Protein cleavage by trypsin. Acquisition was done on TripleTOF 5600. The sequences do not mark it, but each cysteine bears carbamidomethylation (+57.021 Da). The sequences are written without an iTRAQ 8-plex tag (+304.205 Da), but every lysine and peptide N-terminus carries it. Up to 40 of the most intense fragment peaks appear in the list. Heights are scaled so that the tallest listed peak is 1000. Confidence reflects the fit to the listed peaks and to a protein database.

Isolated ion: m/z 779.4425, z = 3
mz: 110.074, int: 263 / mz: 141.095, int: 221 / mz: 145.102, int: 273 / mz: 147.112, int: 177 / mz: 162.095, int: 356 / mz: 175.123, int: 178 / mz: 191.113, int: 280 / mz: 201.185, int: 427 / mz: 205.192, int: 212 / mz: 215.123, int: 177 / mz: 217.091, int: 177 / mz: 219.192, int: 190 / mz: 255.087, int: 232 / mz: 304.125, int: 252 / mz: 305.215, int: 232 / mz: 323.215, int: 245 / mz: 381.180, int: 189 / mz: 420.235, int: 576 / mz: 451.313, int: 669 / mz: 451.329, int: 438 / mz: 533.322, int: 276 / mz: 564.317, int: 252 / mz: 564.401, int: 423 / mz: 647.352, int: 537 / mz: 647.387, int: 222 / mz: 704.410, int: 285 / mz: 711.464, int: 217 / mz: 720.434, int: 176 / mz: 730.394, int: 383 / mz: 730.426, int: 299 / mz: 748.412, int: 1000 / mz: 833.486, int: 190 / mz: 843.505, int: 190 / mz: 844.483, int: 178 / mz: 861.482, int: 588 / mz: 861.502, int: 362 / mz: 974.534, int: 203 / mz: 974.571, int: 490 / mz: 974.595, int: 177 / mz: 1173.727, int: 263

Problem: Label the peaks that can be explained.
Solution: 420.24 (b1) | 451.31 (y1) | 533.32 (b2) | 564.40 (y2) | 647.35 (b3) | 711.46 (y3) | 730.39 (b4-18) | 748.41 (b4) | 844.48 (b5-17) | 861.50 (b5) | 974.57 (b6)

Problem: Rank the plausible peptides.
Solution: {"DLNTLLFSTDSNFLK": "99%"}

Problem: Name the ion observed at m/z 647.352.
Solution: The ion b3 accounts for m/z 647.352: the first 3 residues (DLN), charge 1+.

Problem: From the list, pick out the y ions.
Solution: y1, y2 and y3.